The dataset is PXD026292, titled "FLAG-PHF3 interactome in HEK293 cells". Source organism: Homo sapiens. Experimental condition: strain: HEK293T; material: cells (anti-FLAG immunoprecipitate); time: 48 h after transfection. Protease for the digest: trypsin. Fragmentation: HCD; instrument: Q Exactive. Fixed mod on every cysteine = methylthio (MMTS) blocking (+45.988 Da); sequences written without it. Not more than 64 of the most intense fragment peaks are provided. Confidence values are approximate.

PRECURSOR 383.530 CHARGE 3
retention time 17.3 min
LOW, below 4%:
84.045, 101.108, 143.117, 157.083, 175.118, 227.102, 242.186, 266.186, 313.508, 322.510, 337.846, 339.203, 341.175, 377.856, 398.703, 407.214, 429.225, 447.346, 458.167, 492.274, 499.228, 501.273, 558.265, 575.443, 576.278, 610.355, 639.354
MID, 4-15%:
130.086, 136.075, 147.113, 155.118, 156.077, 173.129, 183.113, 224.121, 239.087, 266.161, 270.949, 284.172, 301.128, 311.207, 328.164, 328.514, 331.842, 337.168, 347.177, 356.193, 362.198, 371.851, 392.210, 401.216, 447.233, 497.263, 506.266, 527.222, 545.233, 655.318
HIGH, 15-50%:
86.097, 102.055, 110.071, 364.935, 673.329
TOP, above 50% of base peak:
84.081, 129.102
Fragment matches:
| m/z | ion |
|---|---|
| 147.113 | y1 |
| 284.172 | y2 |
| 447.233 | y3 |
| 224.121 | y3^2 |
| 576.278 | y4 |
| 673.329 | y5 |
| 337.168 | y5^2 |
| 401.216 | y6^2 |
| 501.273 | y8^2 |
| 129.102 | y1-H2O |
| 130.086 | y1-NH3 |
| 266.161 | y2-H2O |
| 429.225 | y3-H2O |
| 558.265 | y4-H2O |
| 655.318 | y5-H2O |
| 328.164 | y5-H2O^2 |
| 392.210 | y6-H2O^2 |
| 362.198 | precursor-CH4SO^3 |
| 377.856 | precursor-NH3^3 |
| 527.222 | int. PEYH |
| 84.045 | imm E-H2O |
| 84.081 | imm K-NH3 |
| 86.097 | imm L/I |
| 101.108 | imm K |
| 102.055 | imm E |
| 110.071 | imm H |
| 136.075 | imm Y |
Candidates, best first:
1) M[Oxidation]SLKPEYHK, probability 99%
Chemical formula: C51H81N13O15S
Calculated mass: 1147.5696 Da
Explained intensity: 69%
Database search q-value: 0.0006
Protein match: PHD finger protein 3 (PHF3, Q92576)
Measured neutral mass: 1147.568 Da
Termini: one end was not made by the enzyme
Residues the ladder does not order: S2-L3